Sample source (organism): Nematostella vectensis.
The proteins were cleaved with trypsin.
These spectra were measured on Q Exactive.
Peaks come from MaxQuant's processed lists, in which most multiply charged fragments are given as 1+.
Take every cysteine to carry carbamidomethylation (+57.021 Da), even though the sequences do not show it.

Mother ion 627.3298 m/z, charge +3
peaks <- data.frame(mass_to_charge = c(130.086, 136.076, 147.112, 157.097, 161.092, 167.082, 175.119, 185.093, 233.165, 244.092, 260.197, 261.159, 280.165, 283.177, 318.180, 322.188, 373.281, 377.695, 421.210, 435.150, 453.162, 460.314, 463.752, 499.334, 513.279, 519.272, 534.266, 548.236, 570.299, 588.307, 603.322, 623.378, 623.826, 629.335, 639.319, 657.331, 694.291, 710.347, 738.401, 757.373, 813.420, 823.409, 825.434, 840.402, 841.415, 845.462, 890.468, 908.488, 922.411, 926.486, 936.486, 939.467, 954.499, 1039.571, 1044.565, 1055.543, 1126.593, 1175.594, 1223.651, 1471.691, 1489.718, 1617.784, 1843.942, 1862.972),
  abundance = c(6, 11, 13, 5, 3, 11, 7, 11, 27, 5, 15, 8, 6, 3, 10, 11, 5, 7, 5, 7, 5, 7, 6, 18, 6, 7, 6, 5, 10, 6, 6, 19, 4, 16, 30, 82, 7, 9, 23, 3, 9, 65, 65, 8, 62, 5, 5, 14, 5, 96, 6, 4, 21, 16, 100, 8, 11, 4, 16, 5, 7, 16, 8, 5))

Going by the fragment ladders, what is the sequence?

From precursor m/z 627.3298 and charge 3+, the neutral mass comes to 1878.968 Da.

Start at 19.018 (water plus a proton) and follow the y series from the C-terminus:
y1 147.112: +128.094 = K
y2 260.197: +113.085 = L/I
y3 373.281: +113.084 = L/I
y4 460.314: +87.033 = S
y5 623.378: +163.064 = Y
y6 738.401: +115.023 = D
y7 825.434: +87.033 = S
y8 926.486: +101.052 = T
y9 1039.571: +113.085 = L/I
y10 1126.593: +87.022 = S
y11 1223.651: +97.058 = P
Intact peptide (MH+) less the final y ion: 656.32 = an unread stretch

b series, read from the N-terminus, starting from a proton (1.007):
b? 513.279: +512.272 = an unread stretch
b? 570.299: +57.020 = G
b? 657.331: +87.032 = S
b? 841.415: +184.084 = tentatively P + S, order unknown
b? 954.499: +113.084 = L/I
b? 1055.543: +101.044 = T

The steps fix [512.272 Da]GSPSLTSDYSLLK, where a mass stands for residues that they leave open. Mass does not tell L from I, so L stands for either.

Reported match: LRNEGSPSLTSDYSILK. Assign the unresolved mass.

LRNE weighs 512.271, for the gap of 512.272.
The peptide's calculated mass is 1878.969 Da.

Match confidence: 99%
Labelled peaks:
- y1-17, 130.086
- imm Y, 136.076
- y1, 147.112
- internal SP-28, 157.097
- internal SP-18, 167.082
- internal SP, 185.093
- internal NE, 244.092
- y2, 260.197
- y3, 373.281
- b7^2+, 377.695
- b8^2+, 421.210
- internal SDYS, 453.162
- y4, 460.314
- b4, 513.279
- b10-18^2+, 519.272
- b5, 570.299
- y11-18^2+, 603.322
- y5, 623.378
- a6, 629.335
- b6-18, 639.319
- b6, 657.331
- y6, 738.401
- a8, 813.420
- b8-18, 823.409
- y7, 825.434
- b8, 841.415
- y8, 926.486
- b9-18, 936.486
- b9, 954.499
- y9, 1039.571
- b10, 1055.543
- y10, 1126.593
- y11, 1223.651